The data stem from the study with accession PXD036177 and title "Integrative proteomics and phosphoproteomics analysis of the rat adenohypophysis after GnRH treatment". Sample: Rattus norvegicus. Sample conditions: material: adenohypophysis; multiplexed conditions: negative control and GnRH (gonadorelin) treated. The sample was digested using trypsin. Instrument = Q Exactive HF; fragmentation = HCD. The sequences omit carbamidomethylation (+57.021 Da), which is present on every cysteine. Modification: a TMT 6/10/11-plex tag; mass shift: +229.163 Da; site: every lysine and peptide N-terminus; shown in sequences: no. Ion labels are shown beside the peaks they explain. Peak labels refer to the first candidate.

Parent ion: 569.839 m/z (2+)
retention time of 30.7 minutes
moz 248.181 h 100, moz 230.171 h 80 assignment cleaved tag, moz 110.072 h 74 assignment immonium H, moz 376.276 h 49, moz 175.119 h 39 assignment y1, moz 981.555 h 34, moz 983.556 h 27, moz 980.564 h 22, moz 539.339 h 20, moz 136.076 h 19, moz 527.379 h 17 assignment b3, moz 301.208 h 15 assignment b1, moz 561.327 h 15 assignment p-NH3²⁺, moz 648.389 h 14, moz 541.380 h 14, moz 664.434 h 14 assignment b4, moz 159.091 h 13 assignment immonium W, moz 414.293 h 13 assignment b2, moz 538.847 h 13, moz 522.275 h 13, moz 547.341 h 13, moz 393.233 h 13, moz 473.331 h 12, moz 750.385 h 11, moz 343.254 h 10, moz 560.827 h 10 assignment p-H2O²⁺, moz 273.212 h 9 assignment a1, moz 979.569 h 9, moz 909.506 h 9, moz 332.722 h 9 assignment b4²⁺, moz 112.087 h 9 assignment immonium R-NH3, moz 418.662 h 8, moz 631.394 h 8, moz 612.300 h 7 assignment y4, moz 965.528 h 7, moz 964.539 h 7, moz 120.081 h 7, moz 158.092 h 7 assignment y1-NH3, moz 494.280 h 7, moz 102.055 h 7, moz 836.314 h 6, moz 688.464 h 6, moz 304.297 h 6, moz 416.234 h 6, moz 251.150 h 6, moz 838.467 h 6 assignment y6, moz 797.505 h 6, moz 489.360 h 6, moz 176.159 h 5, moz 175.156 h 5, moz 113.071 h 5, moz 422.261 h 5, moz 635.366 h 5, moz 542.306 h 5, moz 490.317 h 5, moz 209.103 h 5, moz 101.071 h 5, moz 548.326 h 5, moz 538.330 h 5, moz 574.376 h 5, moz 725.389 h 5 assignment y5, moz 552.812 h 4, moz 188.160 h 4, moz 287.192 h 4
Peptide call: ALLHWNR, confident, 99%
Mods: only the fixed ones | Formula: C50[13C]4H84N15[15N]O11 | Cleavages seen: 5 of 6 | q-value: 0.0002 | Precursor neutral mass: 1137.663 Da | Order taken from the database: W5-N6